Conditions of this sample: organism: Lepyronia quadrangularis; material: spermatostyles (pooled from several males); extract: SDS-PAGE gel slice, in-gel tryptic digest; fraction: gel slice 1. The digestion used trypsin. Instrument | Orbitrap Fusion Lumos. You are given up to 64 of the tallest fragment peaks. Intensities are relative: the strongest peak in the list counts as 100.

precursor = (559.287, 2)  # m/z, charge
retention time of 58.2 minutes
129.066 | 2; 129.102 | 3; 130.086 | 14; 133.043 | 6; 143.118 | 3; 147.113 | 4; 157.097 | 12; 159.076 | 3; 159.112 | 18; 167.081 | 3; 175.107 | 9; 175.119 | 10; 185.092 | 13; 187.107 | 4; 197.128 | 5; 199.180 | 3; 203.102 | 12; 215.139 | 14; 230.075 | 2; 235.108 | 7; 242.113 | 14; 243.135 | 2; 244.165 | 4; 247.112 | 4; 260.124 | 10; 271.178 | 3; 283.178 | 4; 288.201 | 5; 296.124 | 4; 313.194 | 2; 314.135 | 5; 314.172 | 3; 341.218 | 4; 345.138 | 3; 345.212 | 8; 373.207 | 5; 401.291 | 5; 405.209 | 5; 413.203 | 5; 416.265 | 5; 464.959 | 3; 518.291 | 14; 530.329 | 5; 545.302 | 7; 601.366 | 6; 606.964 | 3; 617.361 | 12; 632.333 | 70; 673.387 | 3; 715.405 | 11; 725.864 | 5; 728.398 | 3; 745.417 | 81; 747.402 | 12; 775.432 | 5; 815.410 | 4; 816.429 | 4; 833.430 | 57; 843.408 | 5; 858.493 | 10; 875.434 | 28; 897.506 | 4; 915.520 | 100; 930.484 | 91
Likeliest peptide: EIC[Carbamidomethyl]NAEILR
Posterior probability: 0.90
Mods: carbamidomethylation on C3; Chemical formula: C46H80N14O16S; Calculated monoisotopic mass: 1116.5597 Da; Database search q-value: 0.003; Observed mass: 1116.559 Da; Stretches of unproven order: E1-I2
Peak annotations: 133.043 is Imm-C(cam), 175.119 is y_1+, 215.139 is a_2+, 243.135 is b_2+, 271.178 is y_2-NH3+, 288.201 is y_2+, 401.291 is y_3+, 530.329 is y_4+, 601.366 is y_5+, 715.405 is y_6+, 875.434 is y_7+